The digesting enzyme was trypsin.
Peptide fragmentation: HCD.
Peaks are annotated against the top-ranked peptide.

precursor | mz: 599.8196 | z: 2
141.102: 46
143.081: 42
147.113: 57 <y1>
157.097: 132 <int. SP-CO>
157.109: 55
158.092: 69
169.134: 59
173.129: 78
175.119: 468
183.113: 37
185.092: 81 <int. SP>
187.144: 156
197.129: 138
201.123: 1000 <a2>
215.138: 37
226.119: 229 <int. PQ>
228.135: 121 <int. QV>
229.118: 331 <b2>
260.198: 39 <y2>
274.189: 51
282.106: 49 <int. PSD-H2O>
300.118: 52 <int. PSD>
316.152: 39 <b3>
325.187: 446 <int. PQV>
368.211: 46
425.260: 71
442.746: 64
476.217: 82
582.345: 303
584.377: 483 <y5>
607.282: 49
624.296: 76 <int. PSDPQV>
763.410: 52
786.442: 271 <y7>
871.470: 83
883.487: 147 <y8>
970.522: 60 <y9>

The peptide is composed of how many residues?
The peptide has 11 residues.

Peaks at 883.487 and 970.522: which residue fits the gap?
The difference is 87.035, which corresponds to serine (S), residue mass 87.032.

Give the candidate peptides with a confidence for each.
DLSPSDPQVLK, probability 0.99

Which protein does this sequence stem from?
Cystatin E/M (CST6, A0A9L0R179), residues 42 to 52.

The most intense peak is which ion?
The identity of the m/z 201.123 peak is a2: the first 2 residues (DL), charge 1+, minus CO.

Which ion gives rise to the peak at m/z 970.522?
At m/z 970.522 the ion is y9, which denotes the last 9 residues (SPSDPQVLK), charge 1+.